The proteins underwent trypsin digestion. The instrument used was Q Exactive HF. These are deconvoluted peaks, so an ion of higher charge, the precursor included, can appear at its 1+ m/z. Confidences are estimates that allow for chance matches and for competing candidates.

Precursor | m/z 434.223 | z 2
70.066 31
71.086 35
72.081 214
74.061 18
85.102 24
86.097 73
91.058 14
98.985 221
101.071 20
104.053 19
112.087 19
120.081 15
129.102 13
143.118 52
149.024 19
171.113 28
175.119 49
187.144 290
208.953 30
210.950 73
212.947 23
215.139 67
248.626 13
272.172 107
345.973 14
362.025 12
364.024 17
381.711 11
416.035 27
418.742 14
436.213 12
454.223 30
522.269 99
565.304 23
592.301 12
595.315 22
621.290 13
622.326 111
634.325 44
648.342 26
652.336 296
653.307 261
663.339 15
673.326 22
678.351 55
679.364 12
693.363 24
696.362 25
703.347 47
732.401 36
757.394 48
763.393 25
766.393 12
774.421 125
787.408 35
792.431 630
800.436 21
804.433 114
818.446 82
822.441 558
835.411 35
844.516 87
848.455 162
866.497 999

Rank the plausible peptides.
TLMSPYR - 0.90

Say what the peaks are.
y1 = 175.119, y4 = 522.269, y5 = 653.307, y6 = 766.393, b2 = 215.139, a1 = 74.061, a2 = 187.144, immonium P = 70.066, immonium L/I = 86.097, immonium M = 104.053, immonium R-17 = 112.087